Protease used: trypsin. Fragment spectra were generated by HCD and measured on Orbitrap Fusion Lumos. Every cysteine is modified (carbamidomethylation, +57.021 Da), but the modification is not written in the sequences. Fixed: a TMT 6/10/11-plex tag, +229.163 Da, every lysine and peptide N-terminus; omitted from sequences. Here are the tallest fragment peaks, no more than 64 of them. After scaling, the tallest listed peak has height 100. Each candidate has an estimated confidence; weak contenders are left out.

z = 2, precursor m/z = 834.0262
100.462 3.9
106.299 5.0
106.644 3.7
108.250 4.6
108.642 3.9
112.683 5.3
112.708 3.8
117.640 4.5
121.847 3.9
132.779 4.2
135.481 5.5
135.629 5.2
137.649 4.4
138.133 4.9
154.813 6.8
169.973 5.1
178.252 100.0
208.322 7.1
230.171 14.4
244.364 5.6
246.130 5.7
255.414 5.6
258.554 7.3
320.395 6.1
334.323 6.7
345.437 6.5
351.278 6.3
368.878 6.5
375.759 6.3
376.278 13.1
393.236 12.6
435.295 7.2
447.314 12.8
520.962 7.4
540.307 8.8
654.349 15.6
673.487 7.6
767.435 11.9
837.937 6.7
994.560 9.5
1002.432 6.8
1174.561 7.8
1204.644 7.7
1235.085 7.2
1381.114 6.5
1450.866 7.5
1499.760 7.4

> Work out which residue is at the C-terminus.
K (lysine).

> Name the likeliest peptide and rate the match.
YFNLVQLIAK
Estimated confidence: 99%

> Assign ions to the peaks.
b3 = 654.349; tag ion = 230.171; y1 = 376.278; y2 = 447.314; b1 = 393.236; b4 = 767.435; b6 = 994.560; b2 = 540.307; y4 = 673.487

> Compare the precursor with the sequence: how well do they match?
Calc. m/z 834.0185, error +9.3 ppm.